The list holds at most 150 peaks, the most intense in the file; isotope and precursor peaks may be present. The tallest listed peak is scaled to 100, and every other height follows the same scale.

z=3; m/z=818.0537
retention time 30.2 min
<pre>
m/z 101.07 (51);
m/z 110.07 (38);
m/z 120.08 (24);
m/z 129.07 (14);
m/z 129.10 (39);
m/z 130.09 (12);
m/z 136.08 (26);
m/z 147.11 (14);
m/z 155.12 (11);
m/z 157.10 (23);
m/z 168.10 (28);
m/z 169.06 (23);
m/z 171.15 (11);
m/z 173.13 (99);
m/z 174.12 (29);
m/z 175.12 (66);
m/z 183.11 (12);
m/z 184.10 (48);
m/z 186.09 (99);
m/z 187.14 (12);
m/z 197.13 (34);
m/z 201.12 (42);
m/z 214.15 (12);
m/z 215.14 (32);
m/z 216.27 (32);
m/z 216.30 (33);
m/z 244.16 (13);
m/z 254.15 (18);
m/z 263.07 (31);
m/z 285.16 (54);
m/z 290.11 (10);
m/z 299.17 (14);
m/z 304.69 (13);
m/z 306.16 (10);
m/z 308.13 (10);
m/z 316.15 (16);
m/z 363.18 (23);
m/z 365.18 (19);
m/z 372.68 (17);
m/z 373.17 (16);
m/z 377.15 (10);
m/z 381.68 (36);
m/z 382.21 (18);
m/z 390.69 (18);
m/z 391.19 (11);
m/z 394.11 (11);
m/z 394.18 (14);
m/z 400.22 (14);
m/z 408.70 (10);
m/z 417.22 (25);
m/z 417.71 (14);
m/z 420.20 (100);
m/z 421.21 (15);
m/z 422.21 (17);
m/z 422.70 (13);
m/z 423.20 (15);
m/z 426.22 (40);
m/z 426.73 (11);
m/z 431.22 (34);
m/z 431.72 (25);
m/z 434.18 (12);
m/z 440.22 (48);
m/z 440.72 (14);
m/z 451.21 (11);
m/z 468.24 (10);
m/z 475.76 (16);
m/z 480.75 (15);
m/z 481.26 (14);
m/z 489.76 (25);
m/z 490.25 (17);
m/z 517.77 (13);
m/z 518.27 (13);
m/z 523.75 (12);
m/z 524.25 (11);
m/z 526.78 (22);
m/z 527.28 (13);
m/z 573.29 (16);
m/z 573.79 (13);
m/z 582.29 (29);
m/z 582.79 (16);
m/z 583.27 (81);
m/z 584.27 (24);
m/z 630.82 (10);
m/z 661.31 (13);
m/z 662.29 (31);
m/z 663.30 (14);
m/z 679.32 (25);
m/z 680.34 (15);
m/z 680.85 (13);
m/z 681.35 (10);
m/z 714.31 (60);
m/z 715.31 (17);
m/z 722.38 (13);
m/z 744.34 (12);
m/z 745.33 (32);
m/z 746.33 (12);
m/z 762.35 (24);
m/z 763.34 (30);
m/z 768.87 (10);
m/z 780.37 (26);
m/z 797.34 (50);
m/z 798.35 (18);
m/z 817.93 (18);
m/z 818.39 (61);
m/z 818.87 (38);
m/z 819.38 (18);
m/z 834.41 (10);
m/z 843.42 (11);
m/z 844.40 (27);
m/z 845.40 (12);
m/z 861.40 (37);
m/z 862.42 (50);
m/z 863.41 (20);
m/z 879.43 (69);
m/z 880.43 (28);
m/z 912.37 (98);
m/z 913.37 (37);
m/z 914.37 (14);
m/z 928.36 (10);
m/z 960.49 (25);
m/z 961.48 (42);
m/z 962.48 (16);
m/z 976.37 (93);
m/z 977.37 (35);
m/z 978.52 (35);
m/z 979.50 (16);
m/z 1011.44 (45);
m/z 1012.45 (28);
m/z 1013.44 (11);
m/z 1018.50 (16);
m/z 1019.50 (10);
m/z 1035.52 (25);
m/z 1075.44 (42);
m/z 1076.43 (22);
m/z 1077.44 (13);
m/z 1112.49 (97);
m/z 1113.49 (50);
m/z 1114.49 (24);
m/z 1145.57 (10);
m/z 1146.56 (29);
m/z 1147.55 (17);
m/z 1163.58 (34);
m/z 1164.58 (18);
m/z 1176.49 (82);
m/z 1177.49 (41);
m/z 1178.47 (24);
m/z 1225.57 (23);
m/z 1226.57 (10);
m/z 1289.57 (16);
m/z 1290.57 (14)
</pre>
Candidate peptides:
* QQHGK[+100.0160]TVVGQITVDM[+15.9949]MYGGMR (confidence 0.95)
Modifications: succinylation on K5 and oxidation on M15 | Calculated mass: 2451.1345 Da | Bond coverage: 17 of 20 | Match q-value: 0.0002 | Precursor neutral mass: 2451.139 Da | Order not fixed by the main ion series: Q1-H3, D14-M15
Annotated peaks:
y4: 420.20
internal GQ: 186.09
internal TV-CO: 173.13
y8-CH4SO: 912.37
y10-CH4SO: 1112.49
y8: 976.37
y10: 1176.49
y5: 583.27
b7: 879.43
y1: 175.12
y6: 714.31
internal VGQ: 285.16
a1: 101.07
y10-CH4SO M+1: 1113.49
y7-CH4SO: 797.34
b7-NH3: 862.42
b7^2: 440.22
y9-CH4SO: 1011.44
b8-NH3: 961.48
y9: 1075.44
internal TV: 201.12
y10 M+1: 1177.49
internal VG-CO: 129.10
imm(H): 110.07
y8-CH4SO M+1: 913.37
b15-NH3^2: 861.40
b6-H2O^2: 381.68
y8 M+1: 977.37
b10: 1163.58
b7-H2O^2: 431.22
internal IT-H2O: 197.13
internal IT: 215.14
b5-NH3: 662.29
internal DM[+15.9949]: 263.07
b6-NH3: 763.34
b10-NH3: 1146.56
b10^2: 582.29
y9-CH4SO M+1: 1012.45
b7 M+1: 880.43
imm(Y): 136.08
b6: 780.37
b5: 679.32
b7-H2O^2 M+1: 431.72
b8^2: 489.76
b8-H2O: 960.49
b9: 1035.52
y5 M+1: 584.27
b6-H2O: 762.35
y10-CH4SO M+2: 1114.49
internal VG: 157.10
y3: 363.18
y11-CH4SO: 1225.57
b7-NH3 M+1: 863.41
b10 M+1: 1164.58
y7-CH4SO M+1: 798.35
b6^2: 390.69
y6 M+1: 715.31
b10-H2O^2: 573.29
b10^2 M+1: 582.79
b8-NH3 M+1: 962.48
y11: 1289.57
b9-NH3: 1018.50
internal TVD: 316.15
b8-H2O^2: 480.75
y4 M+1: 421.21
b3: 394.18
y11 M+1: 1290.57
internal GQI: 299.17
y8-CH4SO M+2: 914.37
b7^2 M+1: 440.72
b5-NH3 M+1: 663.30
internal GQIT: 400.22
b12-NH3^2: 680.85
b10-H2O^2 M+1: 573.79
b9^2: 518.27
b5-H2O: 661.31
internal TV-H2O: 183.11
b4-NH3: 434.18
internal IT-CO: 187.14
y9-CH4SO M+2: 1013.44
b6^2 M+1: 391.19
b4: 451.21
internal DM[+15.9949]M: 394.11
b10-H2O: 1145.57
b9-NH3 M+1: 1019.50
y2: 306.16
b3-NH3: 377.15
b12-NH3^2 M+1: 681.35
precursor^2: 1226.57

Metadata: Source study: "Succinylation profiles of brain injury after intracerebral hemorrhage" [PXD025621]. Sample: Mus musculus. Experimental condition: strain: C57BL/6; material: brain tissue; treatment: sham (saline injection); time: 3 days after surgery; extract: succinyllysine-enriched peptides. Digestion protease: trypsin. Instrument = Q Exactive HF; fragmentation = HCD.